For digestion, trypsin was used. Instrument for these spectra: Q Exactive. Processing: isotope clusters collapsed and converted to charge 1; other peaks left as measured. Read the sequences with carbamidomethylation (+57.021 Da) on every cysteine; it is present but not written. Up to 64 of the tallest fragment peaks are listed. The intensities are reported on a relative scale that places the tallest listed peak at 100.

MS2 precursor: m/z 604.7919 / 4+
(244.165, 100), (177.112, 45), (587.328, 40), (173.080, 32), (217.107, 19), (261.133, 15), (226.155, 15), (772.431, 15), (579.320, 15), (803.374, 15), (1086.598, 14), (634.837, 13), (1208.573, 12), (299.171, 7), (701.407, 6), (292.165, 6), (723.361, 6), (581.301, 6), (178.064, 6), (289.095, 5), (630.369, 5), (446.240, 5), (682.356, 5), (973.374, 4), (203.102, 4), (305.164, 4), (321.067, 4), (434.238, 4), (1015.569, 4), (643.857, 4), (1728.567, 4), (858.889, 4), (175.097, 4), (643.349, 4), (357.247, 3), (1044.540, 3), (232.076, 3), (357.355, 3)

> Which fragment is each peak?
- 244.165: y2
- 357.247: y3
- 630.369: y5
- 701.407: y6
- 772.431: y7
- 1015.569: y9
- 1086.598: y10
- 579.320: y11++
- 643.349: y12++
- 723.361: y13++
- 803.374: y14++
- 292.165: b2
- 434.238: b4
- 581.301: b5
- 682.356: b6
- 226.155: y2-H2O
- 634.837: y12-NH3++
- 858.889: y15-H2O++
- 1208.573: precursor++
- 232.076: AC internal
- 289.095: CQ internal
- 321.067: CC internal

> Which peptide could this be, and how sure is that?
YKAAFTECCQAADKAACLLPK (confidence 0.99)

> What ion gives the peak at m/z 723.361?
The peak at m/z 723.361 belongs to y13++, i.e. the last 13 residues (CQAADKAACLLPK), charge 2+.